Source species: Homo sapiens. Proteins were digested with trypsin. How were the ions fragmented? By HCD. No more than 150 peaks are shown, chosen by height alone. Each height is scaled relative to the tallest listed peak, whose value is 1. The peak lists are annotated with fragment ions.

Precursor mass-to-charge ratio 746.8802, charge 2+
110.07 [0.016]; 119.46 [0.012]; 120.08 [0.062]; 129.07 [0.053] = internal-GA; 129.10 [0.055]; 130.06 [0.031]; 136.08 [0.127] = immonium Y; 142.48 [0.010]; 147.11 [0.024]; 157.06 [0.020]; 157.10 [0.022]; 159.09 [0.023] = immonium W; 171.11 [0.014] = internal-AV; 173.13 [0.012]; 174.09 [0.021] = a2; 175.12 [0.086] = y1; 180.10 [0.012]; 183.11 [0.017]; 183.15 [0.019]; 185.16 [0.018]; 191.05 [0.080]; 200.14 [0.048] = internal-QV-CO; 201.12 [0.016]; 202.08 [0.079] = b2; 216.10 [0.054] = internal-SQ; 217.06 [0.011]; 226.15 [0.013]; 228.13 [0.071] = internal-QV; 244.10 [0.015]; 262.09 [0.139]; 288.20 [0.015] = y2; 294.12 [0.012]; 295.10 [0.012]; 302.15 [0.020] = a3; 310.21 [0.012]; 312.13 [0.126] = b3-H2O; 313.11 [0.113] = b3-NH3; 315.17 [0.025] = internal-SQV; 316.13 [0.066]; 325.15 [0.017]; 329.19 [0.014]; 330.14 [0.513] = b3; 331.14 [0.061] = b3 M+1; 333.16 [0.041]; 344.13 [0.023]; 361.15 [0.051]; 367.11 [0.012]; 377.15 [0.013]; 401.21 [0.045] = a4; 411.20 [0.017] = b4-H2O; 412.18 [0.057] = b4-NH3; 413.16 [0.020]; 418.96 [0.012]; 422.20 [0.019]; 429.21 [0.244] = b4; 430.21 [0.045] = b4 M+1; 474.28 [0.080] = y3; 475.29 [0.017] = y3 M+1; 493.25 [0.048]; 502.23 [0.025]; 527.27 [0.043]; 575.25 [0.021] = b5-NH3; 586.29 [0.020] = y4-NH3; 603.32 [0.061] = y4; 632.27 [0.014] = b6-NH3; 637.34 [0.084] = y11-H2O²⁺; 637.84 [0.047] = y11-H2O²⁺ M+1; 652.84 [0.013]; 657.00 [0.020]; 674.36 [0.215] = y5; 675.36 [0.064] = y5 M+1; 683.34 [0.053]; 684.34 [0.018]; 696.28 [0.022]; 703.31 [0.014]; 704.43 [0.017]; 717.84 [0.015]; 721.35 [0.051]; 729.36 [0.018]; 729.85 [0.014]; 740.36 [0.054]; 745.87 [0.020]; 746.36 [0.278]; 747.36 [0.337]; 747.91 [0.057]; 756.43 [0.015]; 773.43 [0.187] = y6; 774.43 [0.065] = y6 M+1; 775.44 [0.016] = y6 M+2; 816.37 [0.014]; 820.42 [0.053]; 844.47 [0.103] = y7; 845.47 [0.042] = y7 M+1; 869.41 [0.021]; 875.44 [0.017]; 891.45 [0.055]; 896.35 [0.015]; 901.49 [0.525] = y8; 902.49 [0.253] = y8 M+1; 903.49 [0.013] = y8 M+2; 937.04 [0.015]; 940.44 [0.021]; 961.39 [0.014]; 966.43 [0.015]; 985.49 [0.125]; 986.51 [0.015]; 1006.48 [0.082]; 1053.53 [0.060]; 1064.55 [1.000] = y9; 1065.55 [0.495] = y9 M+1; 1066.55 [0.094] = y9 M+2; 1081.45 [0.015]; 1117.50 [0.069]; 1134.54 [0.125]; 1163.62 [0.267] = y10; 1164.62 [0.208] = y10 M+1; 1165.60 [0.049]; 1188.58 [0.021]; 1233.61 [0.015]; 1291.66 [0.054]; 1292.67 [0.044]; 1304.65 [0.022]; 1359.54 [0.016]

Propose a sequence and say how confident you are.
NSQVYGAVAEWLR
ID confidence: almost certain

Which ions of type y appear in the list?
y1, y2, y3, y4, y5, y6, y7, y8, y9 and y10.